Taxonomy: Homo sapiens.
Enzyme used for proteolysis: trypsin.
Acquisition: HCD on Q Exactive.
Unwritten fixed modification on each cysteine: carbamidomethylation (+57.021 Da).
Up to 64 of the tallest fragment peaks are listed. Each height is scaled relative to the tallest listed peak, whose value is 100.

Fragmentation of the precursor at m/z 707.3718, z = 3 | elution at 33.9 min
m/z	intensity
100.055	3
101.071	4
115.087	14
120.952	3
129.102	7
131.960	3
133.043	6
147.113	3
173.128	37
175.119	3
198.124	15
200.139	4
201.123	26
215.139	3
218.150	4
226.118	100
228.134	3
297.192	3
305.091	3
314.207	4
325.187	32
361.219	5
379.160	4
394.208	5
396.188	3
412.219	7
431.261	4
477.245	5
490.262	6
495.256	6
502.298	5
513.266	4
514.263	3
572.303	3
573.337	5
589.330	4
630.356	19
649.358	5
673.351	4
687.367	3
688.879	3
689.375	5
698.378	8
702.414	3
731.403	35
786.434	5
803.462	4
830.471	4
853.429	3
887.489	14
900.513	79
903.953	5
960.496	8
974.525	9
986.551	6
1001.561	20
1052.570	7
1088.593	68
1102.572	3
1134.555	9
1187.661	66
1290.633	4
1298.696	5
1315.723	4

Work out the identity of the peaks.
y1-H2O: 129.102
imm. C(cam): 133.043
y1: 147.113
a2: 173.128
y2-H2O: 200.139
b2: 201.123
y2: 218.150
internal-CSG: 305.091
b3: 314.207
y4: 431.261
y5: 502.298
y6: 573.337
y7: 630.356
y8: 731.403
y9: 830.471
y18++: 853.429
b9: 887.489
y19++: 903.953
y20++: 960.496
y11: 974.525
b10: 986.551
y12: 1134.555
b13: 1290.633

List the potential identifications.
TVLTGTKDAVCSGVTGAANVAK
Posterior probability: 99%
Lower-ranked matches: -

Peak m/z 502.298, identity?
m/z 502.298: y5, the last 5 residues (ANVAK), charge 1+.

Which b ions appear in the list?
b2, b3, b9, b10 and b13.